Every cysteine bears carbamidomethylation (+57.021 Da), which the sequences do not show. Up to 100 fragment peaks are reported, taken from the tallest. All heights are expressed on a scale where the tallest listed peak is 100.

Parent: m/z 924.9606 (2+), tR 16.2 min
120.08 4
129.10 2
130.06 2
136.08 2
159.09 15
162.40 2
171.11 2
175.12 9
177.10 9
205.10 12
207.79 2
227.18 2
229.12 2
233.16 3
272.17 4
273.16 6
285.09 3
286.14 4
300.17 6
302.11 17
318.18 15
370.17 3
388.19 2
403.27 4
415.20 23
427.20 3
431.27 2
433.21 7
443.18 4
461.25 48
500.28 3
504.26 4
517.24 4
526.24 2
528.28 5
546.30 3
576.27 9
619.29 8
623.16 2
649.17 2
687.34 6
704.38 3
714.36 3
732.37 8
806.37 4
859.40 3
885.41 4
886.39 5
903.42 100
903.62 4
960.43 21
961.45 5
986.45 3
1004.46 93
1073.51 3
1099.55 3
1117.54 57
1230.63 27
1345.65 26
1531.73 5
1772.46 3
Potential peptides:
1. GFIWDLITPTEDGQTR (prob. 99%)
PTMs: none; Molecular formula: C83H125N21O27; Monoisotopic mass: 1847.9054 Da; Share of listed intensity explained: 81%; Precursor neutral mass: 1847.907 Da; Order not fixed by the main ion series: G1-F2, P9-E11, G13-T15
Assignments: 175.12 -> y1; 461.25 -> y4; 576.27 -> y5; 903.42 -> y8; 1004.46 -> y9; 1117.54 -> y10; 1230.63 -> y11; 1345.65 -> y12; 1531.73 -> y13; 205.10 -> b2; 318.18 -> b3; 504.26 -> b4; 619.29 -> b5; 732.37 -> b6; 886.39 -> y8-17; 986.45 -> y9-18; 300.17 -> b3-18; 714.36 -> b6-18; 177.10 -> a2; 704.38 -> a6; 227.18 -> int(LI); 229.12 -> int(DL); 302.11 -> int(WD); 415.20 -> int(IWD); 443.18 -> int(PTED); 528.28 -> int(IWDL); 120.08 -> imm. F; 159.09 -> imm. W

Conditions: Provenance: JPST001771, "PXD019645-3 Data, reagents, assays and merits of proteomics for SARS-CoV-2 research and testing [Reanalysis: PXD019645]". Sample conditions: material: cells. Enzyme: trypsin. MS instrument: Orbitrap Fusion Lumos.